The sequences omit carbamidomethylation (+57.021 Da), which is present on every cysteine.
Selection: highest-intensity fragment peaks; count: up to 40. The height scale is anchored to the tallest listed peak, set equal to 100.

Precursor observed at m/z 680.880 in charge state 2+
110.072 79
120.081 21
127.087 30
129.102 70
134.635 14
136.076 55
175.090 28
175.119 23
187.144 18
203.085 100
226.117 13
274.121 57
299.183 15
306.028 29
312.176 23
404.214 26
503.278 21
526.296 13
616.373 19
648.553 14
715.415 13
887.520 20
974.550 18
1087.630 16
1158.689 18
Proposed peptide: MAALSGVRWLTR
Posterior probability: 90%
Runners-up: n/a
Formula: C60H101N19O15S; Calculated monoisotopic mass: 1359.7445 Da; Bonds covered: 5 of 11; Species: Homo sapiens
Labelled peaks: 175.090 [a2] | 175.119 [y1] | 203.085 [b2] | 274.121 [b3] | 887.520 [y7] | 974.550 [y8] | 1087.630 [y9]

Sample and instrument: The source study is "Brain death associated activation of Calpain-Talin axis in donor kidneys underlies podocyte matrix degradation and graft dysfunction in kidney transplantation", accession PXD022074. Sample: Homo sapiens. Sample conditions: run type: fraction series; material: kidney cortex biopsy, pooled; fraction: gel slice 13. Enzymatic digestion was performed using trypsin. Instrument used: Q Exactive HF.